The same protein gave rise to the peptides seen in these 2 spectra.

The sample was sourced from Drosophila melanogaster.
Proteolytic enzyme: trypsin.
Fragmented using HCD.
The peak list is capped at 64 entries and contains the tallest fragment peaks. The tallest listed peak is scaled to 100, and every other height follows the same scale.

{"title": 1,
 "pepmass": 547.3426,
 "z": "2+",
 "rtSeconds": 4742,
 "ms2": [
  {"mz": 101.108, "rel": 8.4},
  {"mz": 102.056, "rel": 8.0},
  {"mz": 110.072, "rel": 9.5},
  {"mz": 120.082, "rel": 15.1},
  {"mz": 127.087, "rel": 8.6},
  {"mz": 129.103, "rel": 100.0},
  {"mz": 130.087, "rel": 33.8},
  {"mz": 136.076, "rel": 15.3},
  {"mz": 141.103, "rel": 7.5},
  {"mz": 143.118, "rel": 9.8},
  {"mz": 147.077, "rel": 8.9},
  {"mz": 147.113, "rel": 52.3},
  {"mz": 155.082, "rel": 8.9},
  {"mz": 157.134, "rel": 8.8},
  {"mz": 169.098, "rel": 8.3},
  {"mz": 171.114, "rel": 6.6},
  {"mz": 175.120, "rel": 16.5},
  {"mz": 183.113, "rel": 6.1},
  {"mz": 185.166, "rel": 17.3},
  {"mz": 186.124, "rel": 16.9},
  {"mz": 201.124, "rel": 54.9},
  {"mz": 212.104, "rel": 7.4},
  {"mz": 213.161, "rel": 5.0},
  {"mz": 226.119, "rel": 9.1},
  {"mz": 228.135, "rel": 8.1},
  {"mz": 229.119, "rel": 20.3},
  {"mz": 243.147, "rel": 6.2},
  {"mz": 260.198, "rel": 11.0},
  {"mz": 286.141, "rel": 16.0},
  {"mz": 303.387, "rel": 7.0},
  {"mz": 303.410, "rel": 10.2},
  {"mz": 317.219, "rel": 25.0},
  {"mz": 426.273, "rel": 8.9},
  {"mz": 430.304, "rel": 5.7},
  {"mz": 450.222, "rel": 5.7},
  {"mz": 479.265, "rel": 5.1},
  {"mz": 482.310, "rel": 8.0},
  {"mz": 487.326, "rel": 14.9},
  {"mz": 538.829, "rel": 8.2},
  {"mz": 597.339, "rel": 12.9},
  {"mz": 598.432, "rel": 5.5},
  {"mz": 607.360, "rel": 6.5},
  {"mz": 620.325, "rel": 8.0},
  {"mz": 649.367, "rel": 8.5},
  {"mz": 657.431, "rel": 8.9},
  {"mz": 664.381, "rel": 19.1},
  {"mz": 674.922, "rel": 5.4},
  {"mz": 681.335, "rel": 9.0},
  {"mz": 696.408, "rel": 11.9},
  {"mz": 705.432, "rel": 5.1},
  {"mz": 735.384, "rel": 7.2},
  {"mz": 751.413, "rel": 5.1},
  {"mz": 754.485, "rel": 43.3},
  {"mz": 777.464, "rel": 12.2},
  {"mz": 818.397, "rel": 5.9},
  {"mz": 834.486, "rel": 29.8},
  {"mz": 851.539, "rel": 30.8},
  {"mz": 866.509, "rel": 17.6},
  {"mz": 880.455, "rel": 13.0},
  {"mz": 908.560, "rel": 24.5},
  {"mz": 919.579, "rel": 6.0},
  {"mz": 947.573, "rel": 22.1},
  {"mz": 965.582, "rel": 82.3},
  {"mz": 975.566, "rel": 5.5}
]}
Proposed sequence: KGGPPGLGIGLK
Posterior probability: 0.99
Assigned peaks: 101.108 -> a1; 127.087 -> int GP-CO; 129.103 -> y1-H2O; 130.087 -> y1-NH3; 143.118 -> int GL-CO; 147.113 -> y1; 155.082 -> int GP; 169.098 -> b2-NH3; 171.114 -> int GL; 186.124 -> b2; 212.104 -> int GGP; 226.119 -> b3-NH3; 228.135 -> int GLG; 243.147 -> b3; 260.198 -> y2; 317.219 -> y3; 426.273 -> y9^2+; 430.304 -> y4; 487.326 -> y5; 538.829 -> precursor-NH3^2+; 607.360 -> b7; 657.431 -> y7; 664.381 -> b8; 754.485 -> y8; 777.464 -> b9; 834.486 -> b10; 851.539 -> y9; 908.560 -> y10; 919.579 -> a11; 947.573 -> b11; 965.582 -> y11

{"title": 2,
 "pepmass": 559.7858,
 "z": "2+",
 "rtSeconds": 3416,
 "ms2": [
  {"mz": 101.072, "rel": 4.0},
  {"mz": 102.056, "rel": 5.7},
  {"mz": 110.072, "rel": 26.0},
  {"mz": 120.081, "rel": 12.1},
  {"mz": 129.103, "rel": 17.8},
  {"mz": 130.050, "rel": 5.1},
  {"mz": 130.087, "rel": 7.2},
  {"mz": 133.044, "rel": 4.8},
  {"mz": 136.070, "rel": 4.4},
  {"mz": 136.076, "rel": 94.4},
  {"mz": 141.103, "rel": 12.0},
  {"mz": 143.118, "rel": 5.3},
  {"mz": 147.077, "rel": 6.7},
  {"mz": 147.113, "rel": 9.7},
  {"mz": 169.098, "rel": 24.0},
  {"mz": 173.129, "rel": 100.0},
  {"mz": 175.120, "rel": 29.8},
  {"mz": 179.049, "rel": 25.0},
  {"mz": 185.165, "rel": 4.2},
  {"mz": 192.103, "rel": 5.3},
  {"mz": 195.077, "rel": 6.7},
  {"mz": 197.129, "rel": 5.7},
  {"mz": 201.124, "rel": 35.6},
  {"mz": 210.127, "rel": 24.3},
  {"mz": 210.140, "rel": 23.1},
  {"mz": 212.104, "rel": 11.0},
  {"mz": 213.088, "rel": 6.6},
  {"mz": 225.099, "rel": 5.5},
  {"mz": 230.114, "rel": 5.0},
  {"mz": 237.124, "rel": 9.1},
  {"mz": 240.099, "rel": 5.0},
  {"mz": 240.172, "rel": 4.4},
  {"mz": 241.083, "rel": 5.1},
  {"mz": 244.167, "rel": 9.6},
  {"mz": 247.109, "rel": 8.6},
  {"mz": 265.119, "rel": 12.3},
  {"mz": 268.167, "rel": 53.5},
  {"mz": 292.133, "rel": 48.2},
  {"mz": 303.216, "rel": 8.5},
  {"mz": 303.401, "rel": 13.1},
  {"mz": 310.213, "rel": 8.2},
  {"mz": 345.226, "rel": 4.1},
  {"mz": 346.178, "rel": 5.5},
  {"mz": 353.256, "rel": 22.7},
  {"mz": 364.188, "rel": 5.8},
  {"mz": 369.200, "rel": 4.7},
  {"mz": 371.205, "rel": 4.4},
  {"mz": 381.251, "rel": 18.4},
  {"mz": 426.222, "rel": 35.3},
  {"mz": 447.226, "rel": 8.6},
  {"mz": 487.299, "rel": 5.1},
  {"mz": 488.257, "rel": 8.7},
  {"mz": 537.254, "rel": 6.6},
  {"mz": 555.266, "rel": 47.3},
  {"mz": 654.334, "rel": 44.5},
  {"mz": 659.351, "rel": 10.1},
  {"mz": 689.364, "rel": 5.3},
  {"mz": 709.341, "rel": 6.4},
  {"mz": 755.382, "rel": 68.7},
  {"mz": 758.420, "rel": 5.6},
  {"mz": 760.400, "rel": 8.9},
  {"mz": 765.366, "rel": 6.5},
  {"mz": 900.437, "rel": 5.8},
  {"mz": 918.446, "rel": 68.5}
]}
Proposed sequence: SLYTVEGGHR
Posterior probability: 0.99
Assigned peaks: 102.056 -> E immonium; 110.072 -> H immonium; 136.076 -> Y immonium; 173.129 -> a2; 175.120 -> y1; 201.124 -> b2; 237.124 -> int YT-CO; 247.109 -> int YT-H2O; 265.119 -> int YT; 346.178 -> b3-H2O; 364.188 -> b3; 369.200 -> y3; 426.222 -> y4; 447.226 -> b4-H2O; 537.254 -> y5-H2O; 555.266 -> y5; 654.334 -> y6; 755.382 -> y7; 900.437 -> y8-H2O; 918.446 -> y8

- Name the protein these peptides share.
  Prohibitin (Phb2, A8DYI6).

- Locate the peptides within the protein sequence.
  KGGPPGLGIGLK (15-26), SLYTVEGGHR (41-50).

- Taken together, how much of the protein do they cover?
  22 of 338 amino acid residues (7%).